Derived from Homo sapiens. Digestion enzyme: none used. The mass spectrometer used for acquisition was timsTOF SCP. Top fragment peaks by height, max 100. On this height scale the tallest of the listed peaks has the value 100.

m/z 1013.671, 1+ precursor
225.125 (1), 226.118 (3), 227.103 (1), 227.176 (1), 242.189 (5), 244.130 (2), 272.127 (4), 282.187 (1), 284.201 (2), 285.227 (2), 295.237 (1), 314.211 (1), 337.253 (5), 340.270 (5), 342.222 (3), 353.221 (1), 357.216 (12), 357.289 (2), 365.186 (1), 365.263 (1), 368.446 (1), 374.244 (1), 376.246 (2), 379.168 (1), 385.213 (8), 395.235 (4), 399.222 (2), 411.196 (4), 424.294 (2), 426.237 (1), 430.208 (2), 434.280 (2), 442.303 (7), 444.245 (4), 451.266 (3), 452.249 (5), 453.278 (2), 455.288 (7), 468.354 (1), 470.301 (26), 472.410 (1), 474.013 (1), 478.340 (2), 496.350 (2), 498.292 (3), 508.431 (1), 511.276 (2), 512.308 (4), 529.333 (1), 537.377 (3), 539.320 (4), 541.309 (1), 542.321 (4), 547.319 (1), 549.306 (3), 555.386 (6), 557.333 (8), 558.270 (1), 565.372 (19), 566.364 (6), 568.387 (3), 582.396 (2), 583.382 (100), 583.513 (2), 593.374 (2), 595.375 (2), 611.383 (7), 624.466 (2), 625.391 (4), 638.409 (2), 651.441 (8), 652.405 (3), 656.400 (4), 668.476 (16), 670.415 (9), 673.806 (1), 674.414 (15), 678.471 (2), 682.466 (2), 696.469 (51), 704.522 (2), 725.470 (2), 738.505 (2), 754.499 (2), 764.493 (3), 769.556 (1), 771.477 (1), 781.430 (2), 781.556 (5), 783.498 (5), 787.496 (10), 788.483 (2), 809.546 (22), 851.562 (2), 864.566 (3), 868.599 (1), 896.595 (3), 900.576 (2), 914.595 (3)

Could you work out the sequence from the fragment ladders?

Precursor m/z = 1013.671, charge = 1+, neutral mass = 1012.664 Da.

y series, read from the C-terminus, starting from water plus a proton (19.018):
y? 674.414: +655.396 = an unread stretch
y? 787.496: +113.082 = L/I
y? 900.576: +113.080 = L/I
MH+ - last y ion: 113.10 = L/I

b ladder (N-terminus first), start = proton (1.007):
b2 227.176: +226.169 = a mass that would fit L/I + L/I
b3 340.270: +113.094 = L/I
b4 468.354: +128.084 = K
b5 583.382: +115.028 = D
b6 696.469: +113.087 = L/I
b7 809.546: +113.077 = L/I
b8 896.595: +87.049 = S
From: last b ion; to: whole peptide (MH+ - H2O); difference: 99.07 = V

Match = ILLKDILSV, mass (calc.) = 1012.653 Da. The mass differences alone cannot distinguish L from I.

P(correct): 0.99
Annotated peaks: 674.414 is y6+; 787.496 is y7+; 900.576 is y8+; 227.176 is b2+; 340.270 is b3+; 468.354 is b4+; 583.382 is b5+; 696.469 is b6+; 809.546 is b7+; 896.595 is b8+; 656.400 is y6-H2O+; 565.372 is b5-H2O+; 566.364 is b5-NH3+; 678.471 is b6-H2O+; 555.386 is a5+; 668.476 is a6+; 781.556 is a7+; 868.599 is a8+; 242.189 is int(LK); 244.130 is int(KD); 314.211 is int(ILS); 357.216 is int(LKD); 470.301 is int(LLKD)